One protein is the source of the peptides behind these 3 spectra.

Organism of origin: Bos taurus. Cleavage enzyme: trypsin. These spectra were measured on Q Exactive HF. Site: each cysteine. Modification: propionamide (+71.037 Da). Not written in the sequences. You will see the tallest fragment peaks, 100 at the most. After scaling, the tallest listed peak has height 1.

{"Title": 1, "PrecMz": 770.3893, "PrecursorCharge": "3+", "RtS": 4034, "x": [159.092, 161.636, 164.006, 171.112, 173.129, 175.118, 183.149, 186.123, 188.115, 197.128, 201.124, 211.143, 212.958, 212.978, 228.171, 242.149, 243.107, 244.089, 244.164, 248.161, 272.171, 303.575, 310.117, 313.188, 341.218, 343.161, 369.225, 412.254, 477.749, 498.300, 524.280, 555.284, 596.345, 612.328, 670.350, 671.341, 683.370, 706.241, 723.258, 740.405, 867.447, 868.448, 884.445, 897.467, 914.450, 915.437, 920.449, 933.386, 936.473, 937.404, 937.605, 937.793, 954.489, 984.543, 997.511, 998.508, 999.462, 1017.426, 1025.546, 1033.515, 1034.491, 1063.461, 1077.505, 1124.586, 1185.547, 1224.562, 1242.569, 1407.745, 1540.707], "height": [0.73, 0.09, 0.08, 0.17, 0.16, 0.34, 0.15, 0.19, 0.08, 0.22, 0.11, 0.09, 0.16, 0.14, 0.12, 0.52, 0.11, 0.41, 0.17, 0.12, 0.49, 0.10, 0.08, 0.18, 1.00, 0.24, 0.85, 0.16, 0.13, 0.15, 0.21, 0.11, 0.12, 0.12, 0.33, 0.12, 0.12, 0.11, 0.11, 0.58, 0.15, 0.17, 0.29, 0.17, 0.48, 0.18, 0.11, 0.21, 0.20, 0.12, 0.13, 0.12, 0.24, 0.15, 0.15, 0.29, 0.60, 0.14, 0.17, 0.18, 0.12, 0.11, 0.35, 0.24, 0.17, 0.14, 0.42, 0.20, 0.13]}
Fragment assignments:
mz,ion
159.092,immonium W
999.462,y9
1242.569,y11
244.089,b2
670.350,y6
884.445,y8
1124.586,b11
343.161,b3
954.489,b9
936.473,b9-H2O
1033.515,y19²⁺
1185.547,y10
868.448,b8 iso1
867.447,b8
498.300,y4
1224.562,y11-H2O
477.749,b9²⁺
1540.707,b14
248.161,y2
Putative peptide: DQVKPIADSLGWN[Deamidated]DVGDHLTK
ID confidence: 99%

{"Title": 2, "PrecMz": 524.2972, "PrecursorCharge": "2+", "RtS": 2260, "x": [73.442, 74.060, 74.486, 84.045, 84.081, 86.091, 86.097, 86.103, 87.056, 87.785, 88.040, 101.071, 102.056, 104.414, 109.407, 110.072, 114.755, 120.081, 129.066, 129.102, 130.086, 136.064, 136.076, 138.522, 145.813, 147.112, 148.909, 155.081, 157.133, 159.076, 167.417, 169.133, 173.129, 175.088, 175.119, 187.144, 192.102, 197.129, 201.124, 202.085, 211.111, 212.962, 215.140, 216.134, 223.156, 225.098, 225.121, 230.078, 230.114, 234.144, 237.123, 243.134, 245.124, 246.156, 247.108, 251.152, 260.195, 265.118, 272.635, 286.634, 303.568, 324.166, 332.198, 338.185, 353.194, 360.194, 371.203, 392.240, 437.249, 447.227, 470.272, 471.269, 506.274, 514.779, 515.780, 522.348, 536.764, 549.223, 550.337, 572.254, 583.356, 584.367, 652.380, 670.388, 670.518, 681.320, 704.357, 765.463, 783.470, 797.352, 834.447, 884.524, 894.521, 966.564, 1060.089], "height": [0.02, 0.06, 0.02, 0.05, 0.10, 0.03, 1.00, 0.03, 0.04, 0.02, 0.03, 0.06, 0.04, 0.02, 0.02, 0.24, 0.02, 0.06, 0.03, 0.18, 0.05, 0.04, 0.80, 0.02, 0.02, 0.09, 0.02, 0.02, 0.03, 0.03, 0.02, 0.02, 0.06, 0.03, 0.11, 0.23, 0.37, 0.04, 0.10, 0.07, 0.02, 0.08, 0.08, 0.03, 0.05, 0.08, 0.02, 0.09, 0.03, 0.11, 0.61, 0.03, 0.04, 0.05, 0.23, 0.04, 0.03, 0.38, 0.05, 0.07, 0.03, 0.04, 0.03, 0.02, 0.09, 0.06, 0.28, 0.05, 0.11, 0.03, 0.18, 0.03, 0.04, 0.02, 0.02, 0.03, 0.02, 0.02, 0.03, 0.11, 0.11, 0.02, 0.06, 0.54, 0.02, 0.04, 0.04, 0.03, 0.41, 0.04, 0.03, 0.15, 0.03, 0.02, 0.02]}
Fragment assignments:
mz,ion
86.097,immonium L/I
136.076,immonium Y
237.123,a2
670.388,y6
783.470,y7
265.118,b2
371.203,y3
110.072,immonium H
247.108,b2-H2O
187.144,internal TI-CO
470.272,y4
129.102,y1-H2O
884.524,y8
234.144,y2
437.249,internal SIVH
583.356,y5
84.081,immonium K-NH3
201.124,internal IS
147.112,y1
353.194,y3-H2O
225.098,internal HS
215.140,internal TI
360.194,b3-H2O
652.380,y6-H2O
173.129,internal IS-CO
74.060,immonium T
130.086,y1-NH3
392.240,y7²⁺
324.166,internal VHS
197.129,internal TI-H2O
216.134,y2-H2O
765.463,y7-H2O
447.227,b4-H2O
515.780,parent-NH3²⁺
Putative peptide: YTISIVHSK
ID confidence: 99%

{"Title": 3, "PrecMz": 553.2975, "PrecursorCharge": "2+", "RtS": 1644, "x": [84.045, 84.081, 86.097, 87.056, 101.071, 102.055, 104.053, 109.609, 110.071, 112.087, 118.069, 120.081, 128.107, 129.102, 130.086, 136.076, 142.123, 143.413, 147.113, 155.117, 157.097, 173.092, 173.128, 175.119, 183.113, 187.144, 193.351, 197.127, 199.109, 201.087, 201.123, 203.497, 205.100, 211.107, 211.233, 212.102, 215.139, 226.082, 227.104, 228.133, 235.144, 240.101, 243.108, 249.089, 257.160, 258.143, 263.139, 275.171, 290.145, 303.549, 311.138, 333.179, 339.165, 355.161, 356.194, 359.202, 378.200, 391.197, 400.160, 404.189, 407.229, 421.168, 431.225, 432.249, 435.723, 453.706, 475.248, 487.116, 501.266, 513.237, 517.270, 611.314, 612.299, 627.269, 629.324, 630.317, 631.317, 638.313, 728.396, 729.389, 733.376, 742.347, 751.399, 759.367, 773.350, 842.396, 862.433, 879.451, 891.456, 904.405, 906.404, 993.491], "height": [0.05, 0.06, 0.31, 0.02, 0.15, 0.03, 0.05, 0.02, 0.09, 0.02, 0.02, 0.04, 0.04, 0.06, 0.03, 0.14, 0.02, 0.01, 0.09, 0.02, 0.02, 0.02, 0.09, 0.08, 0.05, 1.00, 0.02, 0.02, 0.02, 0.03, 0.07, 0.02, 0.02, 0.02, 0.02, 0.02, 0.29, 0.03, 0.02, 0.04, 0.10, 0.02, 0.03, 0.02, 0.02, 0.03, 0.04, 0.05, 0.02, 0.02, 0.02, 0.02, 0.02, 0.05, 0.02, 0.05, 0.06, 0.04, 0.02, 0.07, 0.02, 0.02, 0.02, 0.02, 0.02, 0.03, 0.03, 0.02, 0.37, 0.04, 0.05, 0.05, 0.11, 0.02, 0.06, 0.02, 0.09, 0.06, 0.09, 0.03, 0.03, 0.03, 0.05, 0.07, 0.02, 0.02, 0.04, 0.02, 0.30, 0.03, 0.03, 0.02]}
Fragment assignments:
mz,ion
187.144,a2
501.266,y4
86.097,immonium L/I
891.456,y7
215.139,b2
101.071,immonium Q
136.076,immonium Y
612.299,y5-NH3
235.144,internal YV-CO
147.113,y1
728.396,y6
129.102,y1-H2O
629.324,y5
378.200,b3
84.081,immonium K-NH3
84.045,immonium E-H2O
275.171,y2
611.314,y5-H2O
355.161,internal QPE
228.133,internal VQ
263.139,internal YV
391.197,internal YVQ
258.143,y2-NH3
102.055,immonium E
130.086,y1-NH3
257.160,y2-H2O
197.127,b2-H2O
227.104,internal PE
199.109,internal PE-CO
Putative peptide: TIYVQPEQK
ID confidence: 99%

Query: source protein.
Glutamyl aminopeptidase (ENPEP, Q32LQ0).

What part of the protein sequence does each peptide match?
YTISIVHSK (245-253), TIYVQPEQK (310-318), DQVKPIADSLGWNDVGDHLTK (723-743).

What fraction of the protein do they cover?
Residues covered: 39; residues in the protein: 956; coverage: 4%.